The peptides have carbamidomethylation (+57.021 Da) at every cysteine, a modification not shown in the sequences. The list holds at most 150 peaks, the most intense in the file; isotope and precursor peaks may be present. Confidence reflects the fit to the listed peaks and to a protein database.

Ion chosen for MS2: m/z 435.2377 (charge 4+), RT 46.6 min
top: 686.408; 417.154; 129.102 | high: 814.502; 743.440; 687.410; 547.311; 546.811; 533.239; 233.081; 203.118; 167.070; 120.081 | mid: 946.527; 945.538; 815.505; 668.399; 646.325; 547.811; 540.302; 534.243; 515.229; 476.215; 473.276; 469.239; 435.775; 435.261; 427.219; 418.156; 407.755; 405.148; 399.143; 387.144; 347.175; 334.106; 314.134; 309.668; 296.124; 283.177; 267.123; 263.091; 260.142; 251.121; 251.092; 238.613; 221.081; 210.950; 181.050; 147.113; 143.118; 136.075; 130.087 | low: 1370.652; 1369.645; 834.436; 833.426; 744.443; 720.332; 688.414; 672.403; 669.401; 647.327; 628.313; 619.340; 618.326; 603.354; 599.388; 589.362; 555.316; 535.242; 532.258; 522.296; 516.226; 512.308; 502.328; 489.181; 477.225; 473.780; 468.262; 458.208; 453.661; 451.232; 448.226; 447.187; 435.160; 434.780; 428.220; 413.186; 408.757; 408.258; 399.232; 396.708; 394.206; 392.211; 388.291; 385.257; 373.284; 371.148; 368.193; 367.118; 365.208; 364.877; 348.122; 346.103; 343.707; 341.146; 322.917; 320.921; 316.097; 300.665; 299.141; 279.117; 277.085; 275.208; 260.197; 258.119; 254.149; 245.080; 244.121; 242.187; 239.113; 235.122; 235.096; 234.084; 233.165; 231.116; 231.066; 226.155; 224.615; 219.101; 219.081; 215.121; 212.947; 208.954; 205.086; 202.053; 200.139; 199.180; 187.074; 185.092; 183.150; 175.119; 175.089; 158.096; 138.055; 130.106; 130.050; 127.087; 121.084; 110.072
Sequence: KAM[Oxidation]EGIFMKPSELLK
Conf.: 0.99
Close rivals: -
Calculated monoisotopic mass: 1736.9205 Da | Precursor error: +0.7 ppm | Source protein: Stromal cell-derived factor 2 (SDF2, Q99470) | Protein positions: 189-203 | Species: Homo sapiens | Residues the ladder does not order: K1-A2
Peak assignments:
ion	m/z
y6	686.408
y1-18	129.102
F immonium	120.081
b5	533.239
y9^2+	546.811
y6 iso1	687.410
y9^2+ iso1	547.311
y7	814.502
b5-18	515.229
y1	147.113
y7^2+	407.755
int PSEL	427.219
b3	347.175
int PSELL	540.302
int PSE	314.134
b4	476.215
b6	646.325
b5-64	469.239
y6-18	668.399
y1-17	130.087
y8^2+	473.276
b5 iso1	534.243
y8	945.538
y7 iso1	815.505
y9^2+ iso2	547.811
b5^2+	267.123
b4^2+	238.613
int M[Oxidation]EG	334.106
b3-64	283.177
int PSE-18	296.124
y7^2+ iso1	408.258
y6 iso2	688.414
y1-18 iso1	130.106
y2	260.197
a6	618.326
y3	373.284
b4-18	458.208
y5	589.362
b6-18	628.313
y6^2+	343.707
y6-18 iso1	669.401
y9^3+	364.877
int AM[Oxidation]E	348.122
F immonium iso1	121.084
y2-18	242.187
a4	448.226
int PSEL iso1	428.220
y10^2+	603.354
y8^2+ iso1	473.780
b5 iso2	535.242
b2	200.139
b5-18^2+	258.119
b4^2+ iso1	239.113
b6 iso1	647.327
y4	502.328
y7^2+ iso2	408.757
int M[Oxidation]EG-18	316.097

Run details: Sampled organism(s): Homo sapiens. How were the ions fragmented? By HCD.